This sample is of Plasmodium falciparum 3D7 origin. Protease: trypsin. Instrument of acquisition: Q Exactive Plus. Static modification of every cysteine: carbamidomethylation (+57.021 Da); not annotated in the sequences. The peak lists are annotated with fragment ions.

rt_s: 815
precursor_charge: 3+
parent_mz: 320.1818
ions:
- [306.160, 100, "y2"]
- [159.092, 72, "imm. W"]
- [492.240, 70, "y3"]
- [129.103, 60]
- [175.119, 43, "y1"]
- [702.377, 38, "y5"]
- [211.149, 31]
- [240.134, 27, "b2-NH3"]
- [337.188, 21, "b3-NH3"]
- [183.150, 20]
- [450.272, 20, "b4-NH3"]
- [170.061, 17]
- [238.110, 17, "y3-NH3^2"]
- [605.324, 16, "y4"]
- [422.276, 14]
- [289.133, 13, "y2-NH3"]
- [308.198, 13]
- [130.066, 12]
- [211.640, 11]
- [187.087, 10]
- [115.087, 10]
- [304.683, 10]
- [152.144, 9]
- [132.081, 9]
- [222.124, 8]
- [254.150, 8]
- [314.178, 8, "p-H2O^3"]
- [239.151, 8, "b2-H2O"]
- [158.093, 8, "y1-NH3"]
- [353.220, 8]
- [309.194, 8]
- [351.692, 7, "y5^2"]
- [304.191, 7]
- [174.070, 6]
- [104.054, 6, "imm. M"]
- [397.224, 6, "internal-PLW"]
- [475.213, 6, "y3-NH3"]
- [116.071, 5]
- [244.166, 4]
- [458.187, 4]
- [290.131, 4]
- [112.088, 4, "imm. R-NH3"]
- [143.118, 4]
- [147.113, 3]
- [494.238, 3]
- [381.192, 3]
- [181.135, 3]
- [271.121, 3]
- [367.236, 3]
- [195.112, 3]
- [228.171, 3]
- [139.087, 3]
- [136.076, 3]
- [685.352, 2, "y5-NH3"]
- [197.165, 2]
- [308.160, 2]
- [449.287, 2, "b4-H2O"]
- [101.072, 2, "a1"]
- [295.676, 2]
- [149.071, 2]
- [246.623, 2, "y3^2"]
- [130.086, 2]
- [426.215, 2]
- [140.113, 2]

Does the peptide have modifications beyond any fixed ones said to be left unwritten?
No, none to report.

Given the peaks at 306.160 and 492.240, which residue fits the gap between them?
Here the gap is 186.080, a match for tryptophan (W) with its residue mass of 186.079.

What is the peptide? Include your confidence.
QKPLWMR
Match confidence: confident, 99%
Other contenders: n/a

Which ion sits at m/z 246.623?
m/z 246.623 represents y3^2, namely the last 3 residues (WMR), charge 2+.

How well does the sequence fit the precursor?
Theoretical m/z = 320.1812, thus error = +1.8 ppm.

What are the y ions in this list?
y1, y2, y3, y4 and y5.

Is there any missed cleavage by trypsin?
No, none.